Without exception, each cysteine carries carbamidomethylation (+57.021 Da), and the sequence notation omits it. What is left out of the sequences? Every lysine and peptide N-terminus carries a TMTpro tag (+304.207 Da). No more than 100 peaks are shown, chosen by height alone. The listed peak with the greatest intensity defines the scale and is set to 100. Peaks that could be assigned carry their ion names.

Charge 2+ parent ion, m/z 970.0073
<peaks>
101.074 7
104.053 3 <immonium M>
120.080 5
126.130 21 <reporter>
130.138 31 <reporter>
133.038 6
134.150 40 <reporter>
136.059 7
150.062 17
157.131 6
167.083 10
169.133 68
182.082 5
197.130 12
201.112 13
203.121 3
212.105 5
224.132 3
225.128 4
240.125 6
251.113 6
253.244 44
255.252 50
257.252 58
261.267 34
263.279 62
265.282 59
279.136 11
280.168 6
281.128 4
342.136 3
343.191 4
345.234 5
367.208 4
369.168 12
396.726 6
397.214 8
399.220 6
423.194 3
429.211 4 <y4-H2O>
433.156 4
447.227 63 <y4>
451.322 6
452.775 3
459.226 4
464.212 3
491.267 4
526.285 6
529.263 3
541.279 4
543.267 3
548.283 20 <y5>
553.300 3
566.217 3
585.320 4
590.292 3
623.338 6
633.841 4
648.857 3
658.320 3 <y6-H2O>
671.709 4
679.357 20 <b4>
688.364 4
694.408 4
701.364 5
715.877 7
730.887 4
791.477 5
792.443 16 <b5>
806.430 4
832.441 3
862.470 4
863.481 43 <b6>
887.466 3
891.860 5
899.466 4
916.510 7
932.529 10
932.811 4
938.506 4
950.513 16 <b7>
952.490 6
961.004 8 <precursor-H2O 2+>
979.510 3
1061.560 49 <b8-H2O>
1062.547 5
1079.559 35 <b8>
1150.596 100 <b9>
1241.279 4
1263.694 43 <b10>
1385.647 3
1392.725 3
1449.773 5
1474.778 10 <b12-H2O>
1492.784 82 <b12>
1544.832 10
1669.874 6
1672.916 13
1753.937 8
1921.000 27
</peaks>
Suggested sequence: SATDIASEALQTPVTM, high
Modified residues: only the fixed ones | Intensity explained: 43% | Bond coverage: 9 of 15 | From protein: UDP-glucuronosyltransferase (LOC100755423, G3IET7) | Protein positions: 231-246 | Organism: Cricetulus griseus | Peptide ends: one end was not made by the enzyme

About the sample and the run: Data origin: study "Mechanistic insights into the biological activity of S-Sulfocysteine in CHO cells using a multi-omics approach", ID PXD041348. Source organism: Cricetulus griseus. The sample: run type: fraction series; strain: CHO-K1 GS; material: cells; extract: tryptic peptides, high pH reversed-phase fraction; fraction: fraction 2. Protein digestion was performed with trypsin. The mass spectrometer was timsTOF Pro.